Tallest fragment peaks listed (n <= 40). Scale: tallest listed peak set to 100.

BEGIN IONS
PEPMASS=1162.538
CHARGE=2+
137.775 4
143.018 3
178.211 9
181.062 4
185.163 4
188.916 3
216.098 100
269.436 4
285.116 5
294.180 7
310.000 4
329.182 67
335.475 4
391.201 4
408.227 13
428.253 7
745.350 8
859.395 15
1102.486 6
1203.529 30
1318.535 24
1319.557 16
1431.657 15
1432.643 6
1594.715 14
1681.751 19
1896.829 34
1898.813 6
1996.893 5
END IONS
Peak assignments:
m/z 216.10: b2
m/z 294.18: y2
m/z 329.18: b3
m/z 391.20: y3-NH3
m/z 408.23: y3
m/z 428.25: b4
m/z 745.35: y6
m/z 859.40: y7
m/z 1102.49: y9
m/z 1203.53: y10
m/z 1318.54: y11
m/z 1431.66: y12
m/z 1594.72: y13
m/z 1681.75: y14
m/z 1896.83: y16
m/z 1898.81: b17-H2O
Candidate: SQLVSQSYLDTNENSSYNFK (confidence 99%)
Modified residues: none
Chemical formula: C100H150N26O38
Bond coverage: 13 of 19
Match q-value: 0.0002
Protein match: Upstream stimulatory factor 2 isoform X1 (LOC113495652, A0A7E5VPP0)
Taxon: Trichoplusia ni

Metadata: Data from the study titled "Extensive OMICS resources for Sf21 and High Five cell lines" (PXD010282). Species in the dataset: Spodoptera frugiperda and Trichoplusia ni. Experimental condition: strain: High Five; material: cells; extract: tryptic peptides, high pH reversed-phase prefractionated; method: MaxQuant Andromeda peak list, HCD FTMS. Protease used: trypsin. Multiply charged fragments may be listed at their singly charged m/z, since the data were charge-deconvoluted.